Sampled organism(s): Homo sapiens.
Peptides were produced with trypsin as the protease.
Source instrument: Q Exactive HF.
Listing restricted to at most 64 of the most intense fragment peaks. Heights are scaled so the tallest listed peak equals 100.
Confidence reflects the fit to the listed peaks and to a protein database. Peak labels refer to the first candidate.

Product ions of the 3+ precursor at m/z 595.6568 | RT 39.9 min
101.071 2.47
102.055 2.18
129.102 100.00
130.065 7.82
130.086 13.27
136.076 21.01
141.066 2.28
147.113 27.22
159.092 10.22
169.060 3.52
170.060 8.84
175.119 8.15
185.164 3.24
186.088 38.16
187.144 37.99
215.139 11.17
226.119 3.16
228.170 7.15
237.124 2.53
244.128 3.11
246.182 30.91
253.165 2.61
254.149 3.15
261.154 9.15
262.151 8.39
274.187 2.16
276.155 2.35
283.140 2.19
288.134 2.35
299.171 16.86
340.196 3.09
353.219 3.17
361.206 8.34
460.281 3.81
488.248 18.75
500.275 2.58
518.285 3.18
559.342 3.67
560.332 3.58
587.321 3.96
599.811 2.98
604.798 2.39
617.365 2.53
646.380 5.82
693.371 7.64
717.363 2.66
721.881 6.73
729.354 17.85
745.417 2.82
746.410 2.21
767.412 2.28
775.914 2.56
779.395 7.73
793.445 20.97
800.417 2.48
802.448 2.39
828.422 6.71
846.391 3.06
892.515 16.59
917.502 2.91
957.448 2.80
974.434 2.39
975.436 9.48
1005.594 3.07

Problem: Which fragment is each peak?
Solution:
147.113,y1
246.182,y2
361.206,y3
460.281,y4
559.342,y5
745.417,y6
917.502,y8
693.371,y13 2+
721.881,y14 2+
779.395,y15 2+
228.170,b2
129.102,y1-H2O
130.086,y1-NH3
604.798,b12-H2O 2+
340.196,internal-PGGK
102.055,E immonium
159.092,W immonium

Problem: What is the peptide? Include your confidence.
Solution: VKDGPGGKEATWVVDVK
Estimated confidence: secure, 99%
Next best: none in contention

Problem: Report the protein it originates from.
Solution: Sterol carrier protein 2 (SCP2, P22307), residues 463 to 479.